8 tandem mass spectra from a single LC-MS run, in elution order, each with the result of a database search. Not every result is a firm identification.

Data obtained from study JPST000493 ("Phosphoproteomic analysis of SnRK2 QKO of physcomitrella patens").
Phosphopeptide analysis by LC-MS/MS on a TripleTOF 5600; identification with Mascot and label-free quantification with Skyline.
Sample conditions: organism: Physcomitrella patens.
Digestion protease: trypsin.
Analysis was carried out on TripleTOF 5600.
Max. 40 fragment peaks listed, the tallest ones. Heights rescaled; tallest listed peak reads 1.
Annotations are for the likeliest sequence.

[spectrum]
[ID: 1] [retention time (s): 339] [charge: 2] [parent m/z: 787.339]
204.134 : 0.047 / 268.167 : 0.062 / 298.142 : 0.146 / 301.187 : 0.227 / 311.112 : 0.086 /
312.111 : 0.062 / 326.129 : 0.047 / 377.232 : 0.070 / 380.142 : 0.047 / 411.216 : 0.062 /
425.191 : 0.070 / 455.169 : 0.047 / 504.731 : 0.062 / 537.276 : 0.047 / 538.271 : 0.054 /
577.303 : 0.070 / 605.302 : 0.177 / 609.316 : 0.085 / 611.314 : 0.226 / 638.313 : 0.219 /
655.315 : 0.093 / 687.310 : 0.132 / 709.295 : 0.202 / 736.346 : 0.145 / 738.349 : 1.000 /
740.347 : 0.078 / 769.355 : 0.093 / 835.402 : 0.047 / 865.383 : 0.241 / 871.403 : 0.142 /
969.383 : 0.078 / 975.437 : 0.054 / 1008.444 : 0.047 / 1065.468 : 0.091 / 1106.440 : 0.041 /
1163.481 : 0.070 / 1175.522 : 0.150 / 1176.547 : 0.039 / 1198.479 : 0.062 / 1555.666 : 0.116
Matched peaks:
204.134 y2
268.167 int(PLG)
298.142 b3
301.187 y3
326.129 int(GHM)
411.216 b4
455.169 int(GHME)
504.731 y10-H3PO4++
605.302 b6
611.314 y7-H3PO4
638.313 y13-H3PO4++
687.310 y13++
709.295 y7
736.346 b7
738.349 precursor-H3PO4++
740.347 y8-H3PO4
865.383 b8
871.403 y9-H3PO4
969.383 y9
1008.444 y10-H3PO4
1065.468 y11-H3PO4
1106.440 y10
1175.522 b12-H3PO4
Best match: (ac)-SAPLGHMEPSGS(ph)PGK
P(correct): 0.90
Runners-up: (ac)-SAPLGHMEPS(ph)GSPGK [0.10]
The fragments leave the site open.
Neutral mass: 1572.663 Da

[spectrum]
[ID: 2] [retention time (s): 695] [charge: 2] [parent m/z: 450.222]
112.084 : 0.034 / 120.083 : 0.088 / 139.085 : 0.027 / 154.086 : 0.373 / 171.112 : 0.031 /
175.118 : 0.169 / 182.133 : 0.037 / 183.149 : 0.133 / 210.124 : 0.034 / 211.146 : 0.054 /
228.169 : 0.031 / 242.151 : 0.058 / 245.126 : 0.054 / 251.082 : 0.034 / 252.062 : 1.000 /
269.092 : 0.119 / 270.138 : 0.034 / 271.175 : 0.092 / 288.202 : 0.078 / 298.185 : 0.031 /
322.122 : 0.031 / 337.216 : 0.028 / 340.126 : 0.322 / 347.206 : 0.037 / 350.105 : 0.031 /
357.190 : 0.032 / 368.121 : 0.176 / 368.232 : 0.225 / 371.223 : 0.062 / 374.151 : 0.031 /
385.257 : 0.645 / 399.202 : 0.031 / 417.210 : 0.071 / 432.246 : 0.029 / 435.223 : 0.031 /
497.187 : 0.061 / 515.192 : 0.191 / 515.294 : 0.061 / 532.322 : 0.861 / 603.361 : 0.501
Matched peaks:
120.083 imm F
175.118 y1
245.126 int(FP)
271.175 y2-NH3
288.202 y2
340.126 a3
350.105 b3-H2O
368.121 b3
368.232 y3-NH3
385.257 y3
417.210 b4-H3PO4
515.192 b4
515.294 y4-NH3
532.322 y4
Best match: T(ph)VSFPLR
P(correct): 0.90
Neutral mass: 898.429 Da

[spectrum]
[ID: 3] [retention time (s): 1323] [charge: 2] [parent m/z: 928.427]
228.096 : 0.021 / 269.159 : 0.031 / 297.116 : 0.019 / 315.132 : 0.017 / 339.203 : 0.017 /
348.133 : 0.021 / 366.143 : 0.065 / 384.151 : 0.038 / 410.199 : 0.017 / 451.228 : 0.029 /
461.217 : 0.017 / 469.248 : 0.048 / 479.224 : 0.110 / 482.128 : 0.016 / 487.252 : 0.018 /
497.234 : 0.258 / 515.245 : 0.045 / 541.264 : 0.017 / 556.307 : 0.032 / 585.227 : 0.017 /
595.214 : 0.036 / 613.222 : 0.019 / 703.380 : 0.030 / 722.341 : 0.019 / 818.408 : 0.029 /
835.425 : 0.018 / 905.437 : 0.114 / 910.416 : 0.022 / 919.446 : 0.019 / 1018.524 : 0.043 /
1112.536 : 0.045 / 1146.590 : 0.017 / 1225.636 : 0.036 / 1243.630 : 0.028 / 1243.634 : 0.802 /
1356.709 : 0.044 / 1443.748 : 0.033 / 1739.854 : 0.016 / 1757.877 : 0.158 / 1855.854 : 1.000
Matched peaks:
228.096 b3-H3PO4
269.159 y2
315.132 b4-H3PO4
482.128 b5-H2O
515.245 b6-H3PO4
556.307 y5
585.227 a6
595.214 b6-H2O
613.222 b6
703.380 y6
818.408 y7
905.437 y8
1018.524 y9
1146.590 y10
1225.636 y11-H2O
1243.630 y11
1356.709 y12
1443.748 y13
1855.854 precursor
Best match: S(ph)SASSLPQLSDFSSLHI
P(correct): 0.55
Runners-up: SS(ph)ASSLPQLSDFSSLHI [0.30]; SSAS(ph)SLPQLSDFSSLHI [0.15]
The fragments leave the site open.
Neutral mass: 1854.839 Da

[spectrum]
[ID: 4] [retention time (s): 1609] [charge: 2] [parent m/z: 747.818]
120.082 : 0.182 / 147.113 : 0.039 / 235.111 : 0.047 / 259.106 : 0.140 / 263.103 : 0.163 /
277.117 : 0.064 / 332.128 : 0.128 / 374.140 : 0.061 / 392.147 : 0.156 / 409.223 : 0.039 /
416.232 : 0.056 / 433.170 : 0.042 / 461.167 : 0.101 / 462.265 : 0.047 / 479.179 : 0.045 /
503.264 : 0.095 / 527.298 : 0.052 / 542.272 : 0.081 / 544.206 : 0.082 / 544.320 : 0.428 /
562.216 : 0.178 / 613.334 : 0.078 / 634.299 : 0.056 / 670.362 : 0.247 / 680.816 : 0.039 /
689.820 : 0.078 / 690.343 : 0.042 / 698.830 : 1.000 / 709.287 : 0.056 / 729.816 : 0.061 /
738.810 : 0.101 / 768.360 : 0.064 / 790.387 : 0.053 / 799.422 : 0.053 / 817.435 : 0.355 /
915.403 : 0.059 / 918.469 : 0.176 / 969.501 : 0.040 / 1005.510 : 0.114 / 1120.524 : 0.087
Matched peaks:
120.082 imm F
147.113 y1
259.106 b2-H2O
263.103 int(FD)
277.117 b2
374.140 b3-H2O
392.147 b3
409.223 y8-H3PO4++
461.167 b4-H2O
479.179 b4
503.264 y10-H3PO4++
527.298 y5-NH3
544.320 y5
562.216 b5-H2O
613.334 y6-H3PO4
634.299 y12-H3PO4++
670.362 y7-H3PO4
698.830 precursor-H3PO4++
709.287 b6-H2O
738.810 precursor-H2O++
817.435 y8-H3PO4
915.403 y8
918.469 y9-H3PO4
1005.510 y10-H3PO4
1120.524 y11-H3PO4
Best match: (ac)-SFDSTFGS(ph)PGSRK
P(correct): 0.99
Neutral mass: 1493.621 Da

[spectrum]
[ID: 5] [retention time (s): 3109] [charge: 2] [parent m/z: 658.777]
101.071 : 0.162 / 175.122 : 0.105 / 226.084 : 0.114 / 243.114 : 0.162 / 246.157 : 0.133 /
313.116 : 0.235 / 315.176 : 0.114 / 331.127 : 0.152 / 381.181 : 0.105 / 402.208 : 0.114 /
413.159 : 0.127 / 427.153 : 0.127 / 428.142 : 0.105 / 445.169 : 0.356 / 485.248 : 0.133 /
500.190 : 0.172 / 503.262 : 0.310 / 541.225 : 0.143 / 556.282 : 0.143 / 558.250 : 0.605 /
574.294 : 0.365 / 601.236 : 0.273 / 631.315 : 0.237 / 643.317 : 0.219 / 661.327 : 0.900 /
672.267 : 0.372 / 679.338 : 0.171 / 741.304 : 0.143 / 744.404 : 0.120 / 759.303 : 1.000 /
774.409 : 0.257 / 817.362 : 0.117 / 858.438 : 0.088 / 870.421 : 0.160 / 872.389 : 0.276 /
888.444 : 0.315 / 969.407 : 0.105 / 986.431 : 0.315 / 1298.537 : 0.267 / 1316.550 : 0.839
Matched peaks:
101.071 imm Q
175.122 y1
246.157 y2
313.116 b3-H2O
315.176 y3-H3PO4
331.127 b3
402.208 y4-H3PO4
413.159 y3
427.153 b4-H2O
428.142 b4-NH3
445.169 b4
500.190 y4
503.262 y5-H3PO4
541.225 b5-NH3
558.250 b5
574.294 y6-H3PO4
601.236 y5
661.327 y7-H3PO4
672.267 y6
741.304 y7-H2O
759.303 y7
774.409 y8-H3PO4
817.362 b8
872.389 y8
888.444 y9-H3PO4
969.407 y9-NH3
986.431 y9
1316.550 precursor
Best match: DSQNLSATSS(ph)AR
P(correct): 0.95
Neutral mass: 1315.539 Da

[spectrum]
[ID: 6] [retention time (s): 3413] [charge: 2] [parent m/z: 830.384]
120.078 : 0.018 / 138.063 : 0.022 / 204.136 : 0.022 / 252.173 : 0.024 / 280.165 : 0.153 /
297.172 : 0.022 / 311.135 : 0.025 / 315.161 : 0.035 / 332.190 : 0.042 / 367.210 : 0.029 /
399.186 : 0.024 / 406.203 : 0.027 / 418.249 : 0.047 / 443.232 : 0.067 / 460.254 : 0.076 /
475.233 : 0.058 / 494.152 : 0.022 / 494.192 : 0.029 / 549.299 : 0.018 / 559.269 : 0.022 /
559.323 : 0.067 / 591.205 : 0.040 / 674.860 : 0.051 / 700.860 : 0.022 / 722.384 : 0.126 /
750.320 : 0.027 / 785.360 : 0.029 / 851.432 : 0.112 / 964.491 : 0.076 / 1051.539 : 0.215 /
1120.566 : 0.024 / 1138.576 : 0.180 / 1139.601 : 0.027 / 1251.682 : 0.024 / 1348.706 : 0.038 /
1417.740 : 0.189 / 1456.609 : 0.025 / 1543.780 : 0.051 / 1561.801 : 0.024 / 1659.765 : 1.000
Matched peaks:
204.136 y2
311.135 b4-H3PO4
315.161 y3-NH3
332.190 y3
443.232 y4-NH3
460.254 y4
559.323 y5
674.860 y12++
722.384 y6
851.432 y7
964.491 y8
1051.539 y9
1120.566 y10-H2O
1138.576 y10
1251.682 y11
1348.706 y12
1417.740 y13-H3PO4
1456.609 b13
1659.765 precursor
Best match: GSS(ph)PLSSIEYVQQGK
P(correct): 0.85
Runners-up: GS(ph)SPLSSIEYVQQGK [0.10]
The fragments leave the site open.
Neutral mass: 1658.753 Da

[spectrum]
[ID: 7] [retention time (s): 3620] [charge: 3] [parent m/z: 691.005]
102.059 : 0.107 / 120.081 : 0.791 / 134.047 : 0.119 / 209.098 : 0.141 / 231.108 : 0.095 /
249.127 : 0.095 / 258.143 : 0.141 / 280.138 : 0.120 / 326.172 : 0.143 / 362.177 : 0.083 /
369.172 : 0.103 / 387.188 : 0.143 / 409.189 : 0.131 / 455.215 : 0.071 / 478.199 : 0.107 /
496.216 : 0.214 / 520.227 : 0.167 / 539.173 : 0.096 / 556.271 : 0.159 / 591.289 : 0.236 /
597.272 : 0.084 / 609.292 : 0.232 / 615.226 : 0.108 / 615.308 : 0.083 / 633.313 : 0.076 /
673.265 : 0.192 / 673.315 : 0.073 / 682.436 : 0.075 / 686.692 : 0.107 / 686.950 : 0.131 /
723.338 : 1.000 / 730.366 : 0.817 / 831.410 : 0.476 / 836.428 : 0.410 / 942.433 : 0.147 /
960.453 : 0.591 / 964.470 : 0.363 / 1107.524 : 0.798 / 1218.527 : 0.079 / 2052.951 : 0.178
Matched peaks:
120.081 imm F
258.143 y2-H2O
280.138 b3
326.172 int(PLD)
362.177 b7++
387.188 y3-H2O
409.189 b4
455.215 int(PLDE)
478.199 b5-H2O
496.216 b5
520.227 y4
556.271 b10++
591.289 b6-H2O
609.292 b6
615.308 y5-H2O
633.313 y5
723.338 b7
730.366 y6
831.410 y7
836.428 b8
942.433 y8-H2O
960.453 y8
964.470 b9
1107.524 y9
Best match: AHAESINLQFETPLDEEK
P(correct): 0.99
Neutral mass: 2069.993 Da

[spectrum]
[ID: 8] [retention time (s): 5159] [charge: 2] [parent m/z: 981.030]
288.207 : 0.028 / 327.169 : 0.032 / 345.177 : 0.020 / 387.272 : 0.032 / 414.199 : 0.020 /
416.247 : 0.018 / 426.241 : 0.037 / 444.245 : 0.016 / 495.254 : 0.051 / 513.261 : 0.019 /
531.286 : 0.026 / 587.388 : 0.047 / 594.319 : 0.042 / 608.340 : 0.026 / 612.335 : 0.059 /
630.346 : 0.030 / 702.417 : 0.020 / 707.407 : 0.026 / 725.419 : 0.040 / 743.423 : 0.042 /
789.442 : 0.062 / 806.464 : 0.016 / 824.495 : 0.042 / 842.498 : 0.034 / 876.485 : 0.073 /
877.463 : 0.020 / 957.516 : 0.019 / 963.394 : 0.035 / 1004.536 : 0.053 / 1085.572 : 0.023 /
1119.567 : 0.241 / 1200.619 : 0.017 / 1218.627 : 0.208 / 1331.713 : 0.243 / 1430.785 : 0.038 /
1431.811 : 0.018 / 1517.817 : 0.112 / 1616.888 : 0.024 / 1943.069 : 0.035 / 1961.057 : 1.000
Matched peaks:
288.207 y2
327.169 b4-H2O
345.177 b4
387.272 y3
416.247 a5
426.241 b5-H2O
444.245 b5
513.261 b6-H2O
531.286 b6
587.388 y5
612.335 b7-H2O
630.346 b7
702.417 y6
725.419 b8-H2O
743.423 b8
789.442 y7
824.495 b9-H2O
842.498 b9
876.485 y8
957.516 b10
1004.536 y9
1085.572 b11
1119.567 y10
1200.619 y11-H2O
1218.627 y11
1331.713 y12
1430.785 y13
1517.817 y14
1616.888 y15
1961.057 precursor
Best match: VSGTVSVLVDQSSDSLVLR
P(correct): 0.99
Neutral mass: 1960.045 Da